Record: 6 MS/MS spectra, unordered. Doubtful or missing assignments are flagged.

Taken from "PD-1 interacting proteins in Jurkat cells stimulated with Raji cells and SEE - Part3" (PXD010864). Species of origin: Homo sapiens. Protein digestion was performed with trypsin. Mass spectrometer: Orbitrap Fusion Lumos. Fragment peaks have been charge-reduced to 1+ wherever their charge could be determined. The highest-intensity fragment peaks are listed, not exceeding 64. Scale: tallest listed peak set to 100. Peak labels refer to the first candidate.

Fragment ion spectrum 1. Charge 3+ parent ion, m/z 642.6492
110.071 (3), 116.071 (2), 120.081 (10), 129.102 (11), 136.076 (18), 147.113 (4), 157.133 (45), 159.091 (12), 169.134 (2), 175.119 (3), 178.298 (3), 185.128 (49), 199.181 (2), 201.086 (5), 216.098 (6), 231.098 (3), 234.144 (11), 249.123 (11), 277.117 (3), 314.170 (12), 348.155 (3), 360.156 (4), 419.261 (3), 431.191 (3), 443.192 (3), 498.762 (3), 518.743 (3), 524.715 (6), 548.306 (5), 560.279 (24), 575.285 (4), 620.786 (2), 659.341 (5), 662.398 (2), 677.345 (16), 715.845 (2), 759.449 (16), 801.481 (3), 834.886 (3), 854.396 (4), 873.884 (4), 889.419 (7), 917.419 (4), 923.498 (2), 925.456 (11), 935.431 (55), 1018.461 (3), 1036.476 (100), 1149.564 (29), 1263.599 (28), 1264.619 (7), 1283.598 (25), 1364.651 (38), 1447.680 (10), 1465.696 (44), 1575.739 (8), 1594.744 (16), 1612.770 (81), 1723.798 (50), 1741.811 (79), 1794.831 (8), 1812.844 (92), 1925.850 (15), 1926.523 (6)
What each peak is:
120.081: imm F
129.102: y1-H2O
147.113: y1
157.133: a2
185.128: b2
201.086: int(AE)
216.098: int(TN)
231.098: int(TE)
234.144: y2
249.123: int(FT)
277.117: int(EF)
314.170: b3
348.155: int(AEF)
419.261: y3
518.743: y8^2
548.306: y4
575.285: y9^2
659.341: y5-H2O
677.345: y5
917.419: y7-H2O
935.431: y7
1018.461: y8-H2O
1036.476: y8
1149.564: y9
1263.599: y10
1364.651: y11
1447.680: y12-H2O
1465.696: y12
1594.744: y13-H2O
1612.770: y13
1723.798: y14-H2O
1741.811: y14
1794.831: y15-H2O
1812.844: y15
Best match: IAEFTTNLTEEEEK[Carbamidomethyl]SK (good, 85%)
Intensity explained: 80%
Bonds covered: 14 of 15
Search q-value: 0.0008
Stretches of unproven order: none

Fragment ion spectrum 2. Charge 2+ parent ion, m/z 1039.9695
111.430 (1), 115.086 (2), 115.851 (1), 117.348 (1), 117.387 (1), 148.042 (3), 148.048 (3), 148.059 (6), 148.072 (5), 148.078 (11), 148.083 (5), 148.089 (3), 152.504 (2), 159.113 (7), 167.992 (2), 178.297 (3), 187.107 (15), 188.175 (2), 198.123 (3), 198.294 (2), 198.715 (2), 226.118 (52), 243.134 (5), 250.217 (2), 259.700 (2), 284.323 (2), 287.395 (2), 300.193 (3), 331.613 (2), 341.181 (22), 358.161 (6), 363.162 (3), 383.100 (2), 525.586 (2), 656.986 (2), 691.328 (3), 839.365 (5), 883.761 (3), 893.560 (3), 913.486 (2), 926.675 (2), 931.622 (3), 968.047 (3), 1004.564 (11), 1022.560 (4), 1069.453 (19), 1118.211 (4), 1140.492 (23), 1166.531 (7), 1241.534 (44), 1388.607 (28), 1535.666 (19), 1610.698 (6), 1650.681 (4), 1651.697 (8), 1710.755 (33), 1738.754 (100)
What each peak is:
159.113: a2
187.107: b2
226.118: y2-H2O
243.134: int(LE)
300.193: b3
341.181: y3
358.161: int(LED)
691.328: b6
1069.453: y9
1140.492: y10
1241.534: y11
1388.607: y12
1535.666: y13
1610.698: b14
1710.755: a15
1738.754: b15
Best match: SVLEDFFTATEGQYQPQP with a sodium ion in place of a proton (+21.982 Da) (unlocalised) (good, 90%)

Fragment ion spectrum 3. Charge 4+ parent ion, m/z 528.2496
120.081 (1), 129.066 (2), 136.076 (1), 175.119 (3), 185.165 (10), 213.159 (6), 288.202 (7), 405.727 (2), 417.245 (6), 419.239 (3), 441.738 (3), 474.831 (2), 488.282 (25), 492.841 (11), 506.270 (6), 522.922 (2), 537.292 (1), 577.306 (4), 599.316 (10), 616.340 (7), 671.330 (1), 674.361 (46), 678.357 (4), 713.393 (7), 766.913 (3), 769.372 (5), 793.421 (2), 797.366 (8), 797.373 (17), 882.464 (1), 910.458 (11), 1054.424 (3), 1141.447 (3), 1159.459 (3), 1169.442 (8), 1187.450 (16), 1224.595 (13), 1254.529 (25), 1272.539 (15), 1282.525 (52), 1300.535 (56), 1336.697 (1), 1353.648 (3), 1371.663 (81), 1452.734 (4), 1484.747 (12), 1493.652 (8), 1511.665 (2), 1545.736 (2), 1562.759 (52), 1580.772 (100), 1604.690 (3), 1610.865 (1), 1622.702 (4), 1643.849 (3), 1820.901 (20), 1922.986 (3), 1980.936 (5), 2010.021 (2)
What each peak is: nothing assigned
Best match: unknown

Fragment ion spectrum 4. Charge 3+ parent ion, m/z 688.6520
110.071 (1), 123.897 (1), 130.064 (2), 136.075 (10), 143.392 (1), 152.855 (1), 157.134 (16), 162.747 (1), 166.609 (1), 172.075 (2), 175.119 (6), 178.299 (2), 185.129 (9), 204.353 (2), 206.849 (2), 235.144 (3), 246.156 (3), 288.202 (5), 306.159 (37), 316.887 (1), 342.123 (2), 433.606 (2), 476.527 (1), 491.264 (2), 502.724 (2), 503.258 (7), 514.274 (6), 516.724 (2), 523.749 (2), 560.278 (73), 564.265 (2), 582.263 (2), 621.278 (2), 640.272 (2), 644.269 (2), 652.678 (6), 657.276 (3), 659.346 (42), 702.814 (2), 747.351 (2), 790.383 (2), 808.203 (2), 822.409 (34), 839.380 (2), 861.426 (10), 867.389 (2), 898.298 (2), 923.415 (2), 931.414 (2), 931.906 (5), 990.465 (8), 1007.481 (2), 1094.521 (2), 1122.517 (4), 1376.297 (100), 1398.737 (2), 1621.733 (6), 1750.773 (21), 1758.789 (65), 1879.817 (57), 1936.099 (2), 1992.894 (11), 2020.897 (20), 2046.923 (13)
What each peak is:
110.071: imm H
157.134: a2
175.119: y1
185.129: b2
306.159: y2
564.265: y9^2
790.383: y6
861.426: y7
931.414: y15-H2O^2
931.906: y15-NH3^2
990.465: y8
1621.733: y13
1750.773: y14
1758.789: b15
1879.817: y15
1992.894: y16
Best match: ALEEETKNHEAQIQDMR and a sodium ion in place of a proton (+21.982 Da), position not fixed by the fragments (good, 90%)

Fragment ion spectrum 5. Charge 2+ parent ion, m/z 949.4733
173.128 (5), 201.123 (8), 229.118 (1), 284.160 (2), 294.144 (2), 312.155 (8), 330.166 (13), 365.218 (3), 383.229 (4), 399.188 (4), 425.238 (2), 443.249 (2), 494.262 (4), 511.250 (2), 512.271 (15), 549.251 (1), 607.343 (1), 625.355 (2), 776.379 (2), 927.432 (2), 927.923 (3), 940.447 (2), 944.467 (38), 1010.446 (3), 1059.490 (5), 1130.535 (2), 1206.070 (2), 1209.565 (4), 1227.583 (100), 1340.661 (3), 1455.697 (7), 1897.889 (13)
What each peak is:
173.128: a2
201.123: b2
229.118: int(VE)
312.155: b3-H2O
330.166: b3
425.238: b4-H2O
443.249: b4
511.250: int(PANLD)
549.251: y5
776.379: y7
927.432: y9-NH3
944.467: y9
1059.490: y10
1130.535: y11
1209.565: y12-H2O
1227.583: y12
1340.661: y13
1455.697: y14
Best match: TVELS[Formyl]IPADPANLDSEAK (good, 85%)
Intensity explained: 77%
Bonds covered: 10 of 17
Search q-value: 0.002
Stretches of unproven order: T1-V2, P10-A11, N12-L13, D14-K18

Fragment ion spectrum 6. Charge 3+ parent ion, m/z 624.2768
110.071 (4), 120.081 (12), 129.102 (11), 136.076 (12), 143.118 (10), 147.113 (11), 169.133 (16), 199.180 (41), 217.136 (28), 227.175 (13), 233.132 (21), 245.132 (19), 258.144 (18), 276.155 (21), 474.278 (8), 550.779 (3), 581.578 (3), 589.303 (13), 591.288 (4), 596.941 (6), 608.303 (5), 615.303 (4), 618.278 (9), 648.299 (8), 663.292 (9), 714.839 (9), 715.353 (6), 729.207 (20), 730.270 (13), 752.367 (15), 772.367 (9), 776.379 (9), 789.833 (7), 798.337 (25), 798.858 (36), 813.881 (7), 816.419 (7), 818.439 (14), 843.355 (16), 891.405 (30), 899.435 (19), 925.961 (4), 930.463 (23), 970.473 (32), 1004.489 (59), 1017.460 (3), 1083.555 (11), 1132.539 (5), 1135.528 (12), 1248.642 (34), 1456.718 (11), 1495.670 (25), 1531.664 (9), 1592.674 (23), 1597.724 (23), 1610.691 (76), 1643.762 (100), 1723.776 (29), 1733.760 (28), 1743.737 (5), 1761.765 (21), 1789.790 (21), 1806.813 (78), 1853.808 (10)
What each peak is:
129.102: y1-H2O
147.113: y1
233.132: a2
258.144: y2-H2O
276.155: y2
618.278: precursor-H2O^3
648.299: y11^2
729.207: b6
798.337: b14^2
816.419: y7
930.463: y8
1495.670: y13
1531.664: b14-CH4SO
1592.674: y14-H2O
1610.691: y14
1723.776: y15
Best match: M[Oxidation]LDAEDIVNTARPDEK plus a calcium ion in place of two protons (+37.947 Da), site not determined (good, 90%)